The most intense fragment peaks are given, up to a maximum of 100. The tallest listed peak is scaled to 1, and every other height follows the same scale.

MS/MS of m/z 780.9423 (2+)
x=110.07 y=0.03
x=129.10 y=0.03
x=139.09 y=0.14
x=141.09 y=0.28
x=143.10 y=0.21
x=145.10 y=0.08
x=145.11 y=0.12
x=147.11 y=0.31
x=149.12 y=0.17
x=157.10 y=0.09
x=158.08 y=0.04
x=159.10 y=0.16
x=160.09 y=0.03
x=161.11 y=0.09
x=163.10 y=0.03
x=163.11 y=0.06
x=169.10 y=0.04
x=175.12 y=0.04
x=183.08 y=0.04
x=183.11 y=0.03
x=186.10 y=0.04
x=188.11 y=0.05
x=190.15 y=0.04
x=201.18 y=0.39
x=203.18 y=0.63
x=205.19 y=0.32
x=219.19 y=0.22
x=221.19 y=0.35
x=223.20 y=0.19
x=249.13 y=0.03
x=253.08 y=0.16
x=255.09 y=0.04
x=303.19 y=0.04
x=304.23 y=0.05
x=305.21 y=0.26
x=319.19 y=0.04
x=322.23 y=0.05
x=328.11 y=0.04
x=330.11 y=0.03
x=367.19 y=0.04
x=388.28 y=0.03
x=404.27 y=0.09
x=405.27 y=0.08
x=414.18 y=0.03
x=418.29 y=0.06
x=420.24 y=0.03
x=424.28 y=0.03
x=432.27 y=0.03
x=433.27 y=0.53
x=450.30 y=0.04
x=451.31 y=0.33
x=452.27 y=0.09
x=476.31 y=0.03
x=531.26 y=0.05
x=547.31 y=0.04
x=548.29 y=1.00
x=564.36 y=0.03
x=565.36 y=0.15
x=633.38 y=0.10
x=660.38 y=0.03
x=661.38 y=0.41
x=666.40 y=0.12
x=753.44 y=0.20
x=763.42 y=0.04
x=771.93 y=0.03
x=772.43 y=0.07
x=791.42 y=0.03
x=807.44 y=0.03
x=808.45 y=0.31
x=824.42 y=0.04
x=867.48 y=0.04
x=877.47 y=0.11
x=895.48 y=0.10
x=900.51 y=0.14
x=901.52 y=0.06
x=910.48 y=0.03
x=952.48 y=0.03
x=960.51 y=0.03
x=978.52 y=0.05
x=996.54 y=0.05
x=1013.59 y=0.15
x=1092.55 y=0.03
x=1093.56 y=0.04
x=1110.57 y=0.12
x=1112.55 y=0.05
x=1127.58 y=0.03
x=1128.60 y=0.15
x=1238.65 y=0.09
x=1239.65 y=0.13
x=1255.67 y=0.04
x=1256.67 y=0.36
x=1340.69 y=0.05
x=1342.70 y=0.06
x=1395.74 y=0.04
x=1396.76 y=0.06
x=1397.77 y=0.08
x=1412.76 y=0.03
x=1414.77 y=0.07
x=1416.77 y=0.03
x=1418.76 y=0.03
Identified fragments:
ion	m/z
y1	451.31
y2	565.36
y3	666.40
y4	753.44
y5	900.51
y6	1013.59
y7	1128.60
b1	433.27
b2	548.29
b3	661.38
b4	808.45
b5	895.48
b6	996.54
b7	1110.57
b2-NH3	531.26
b4-NH3	791.42
b5-H2O	877.47
b6-H2O	978.52
b7-H2O	1092.55
b7-NH3	1093.56
a1	405.27
a3	633.38
a5	867.48
precursor-H2O^2	771.93
precursor-NH3^2	772.43
Leading candidate: [iTRAQ8plex]-QDLFSTNK[iTRAQ8plex]
Estimated confidence: 0.99
Could also be: none
Monoisotopic mass: 1559.8769 Da; Precursor error: -4.4 ppm; Explained intensity: 38%; Bond coverage: 7 of 7; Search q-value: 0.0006; Residues whose order the peaks leave open: none

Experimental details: The sample was sourced from Sus scrofa domesticus. The sample: run type: fraction series; strain: Duroc x Landrace x Large White crossbred; material: longissimus dorsi skeletal muscle; multiplexed diets: control (1.31% lysine), lysine deficiency (0.83% lysine), lysine rescue, pooled reference; fraction: 14. Peptides were produced with trypsin as the protease. Mass spectrometer: Orbitrap Fusion. Fragmentation method: HCD.